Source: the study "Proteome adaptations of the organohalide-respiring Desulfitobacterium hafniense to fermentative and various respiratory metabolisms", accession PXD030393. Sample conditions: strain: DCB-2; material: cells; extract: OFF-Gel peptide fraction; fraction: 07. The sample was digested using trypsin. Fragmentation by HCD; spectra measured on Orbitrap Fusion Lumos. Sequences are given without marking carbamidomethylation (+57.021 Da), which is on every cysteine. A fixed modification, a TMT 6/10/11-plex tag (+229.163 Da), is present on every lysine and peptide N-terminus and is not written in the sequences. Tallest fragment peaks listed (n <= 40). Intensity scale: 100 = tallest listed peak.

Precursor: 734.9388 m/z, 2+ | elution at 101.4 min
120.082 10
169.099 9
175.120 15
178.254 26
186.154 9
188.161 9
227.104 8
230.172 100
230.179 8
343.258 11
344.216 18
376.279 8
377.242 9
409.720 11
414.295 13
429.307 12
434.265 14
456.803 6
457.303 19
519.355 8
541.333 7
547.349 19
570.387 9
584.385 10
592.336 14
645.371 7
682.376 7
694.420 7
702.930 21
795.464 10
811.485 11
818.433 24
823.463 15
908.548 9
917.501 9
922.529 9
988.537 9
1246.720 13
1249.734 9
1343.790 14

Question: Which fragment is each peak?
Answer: immonium F at 120.082, whole tag at 230.172, b1 at 377.242, b2 at 434.265, a3 at 519.355, b3 at 547.349, b4 at 694.420, a5 at 795.464, b5 at 823.463, b6 at 922.529

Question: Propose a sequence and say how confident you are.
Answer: FGIFEVNKG
Confidence: 99%

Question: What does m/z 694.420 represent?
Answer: The signal at m/z 694.420 is annotated b4: the first 4 residues (FGIF), charge 1+.

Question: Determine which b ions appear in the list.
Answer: b1, b2, b3, b4, b5 and b6.

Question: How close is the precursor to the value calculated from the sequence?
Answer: Calc. m/z 734.9318, error +9.5 ppm.

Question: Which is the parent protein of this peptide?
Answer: tRNA (guanine-N(7)-)-methyltransferase (trmB, B8G1D7), residues 205 to 213.